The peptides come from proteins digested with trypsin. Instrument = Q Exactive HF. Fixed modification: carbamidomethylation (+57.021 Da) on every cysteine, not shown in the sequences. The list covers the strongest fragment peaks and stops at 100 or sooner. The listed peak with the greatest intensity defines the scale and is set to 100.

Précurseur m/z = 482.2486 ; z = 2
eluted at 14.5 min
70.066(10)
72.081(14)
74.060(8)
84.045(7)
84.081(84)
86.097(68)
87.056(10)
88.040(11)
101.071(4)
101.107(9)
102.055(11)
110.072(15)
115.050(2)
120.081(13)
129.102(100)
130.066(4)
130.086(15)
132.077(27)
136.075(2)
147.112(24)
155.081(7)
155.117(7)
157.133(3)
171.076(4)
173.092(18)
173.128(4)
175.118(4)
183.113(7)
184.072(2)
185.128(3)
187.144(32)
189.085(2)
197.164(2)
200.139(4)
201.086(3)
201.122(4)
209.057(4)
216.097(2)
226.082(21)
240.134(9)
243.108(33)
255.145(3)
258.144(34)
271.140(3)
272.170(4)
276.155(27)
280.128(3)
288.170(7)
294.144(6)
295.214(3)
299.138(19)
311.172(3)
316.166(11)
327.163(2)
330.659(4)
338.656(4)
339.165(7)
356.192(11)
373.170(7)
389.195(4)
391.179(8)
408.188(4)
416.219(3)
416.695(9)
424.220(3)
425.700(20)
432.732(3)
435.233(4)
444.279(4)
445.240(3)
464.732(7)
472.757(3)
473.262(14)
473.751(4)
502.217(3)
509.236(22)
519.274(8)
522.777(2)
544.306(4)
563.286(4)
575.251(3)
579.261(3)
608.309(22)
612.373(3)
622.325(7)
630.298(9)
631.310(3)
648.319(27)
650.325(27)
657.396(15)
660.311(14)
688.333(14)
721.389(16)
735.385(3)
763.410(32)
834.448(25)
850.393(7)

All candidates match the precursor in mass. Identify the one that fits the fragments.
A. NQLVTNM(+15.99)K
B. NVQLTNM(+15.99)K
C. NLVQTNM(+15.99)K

Pick A, NQLVTNM(+15.99)K.

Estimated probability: 99%
Fragment annotation: immonium V at 72.081, immonium T at 74.060, immonium Q-17 at 84.045, immonium K-17 at 84.081, immonium L/I at 86.097, a1 at 87.056, immonium Q at 101.071, immonium K at 101.107, y1-18 at 129.102, y1-17 at 130.086, y1 at 147.112, b2-17 at 226.082, b2 at 243.108, y2 at 294.144, b3-17 at 339.165, b3 at 356.192, y3 at 408.188, y7-18^2 at 416.219, y4-64 at 445.240, y4 at 509.236, y5-64 at 544.306, y5 at 608.309, y6 at 721.389
Likely also present: KALSQYPR [z=2] - y1 at 175.118, b2 at 200.139, y2 at 272.170, y3 at 435.233, y5 at 650.325, y6 at 763.410, y7 at 834.448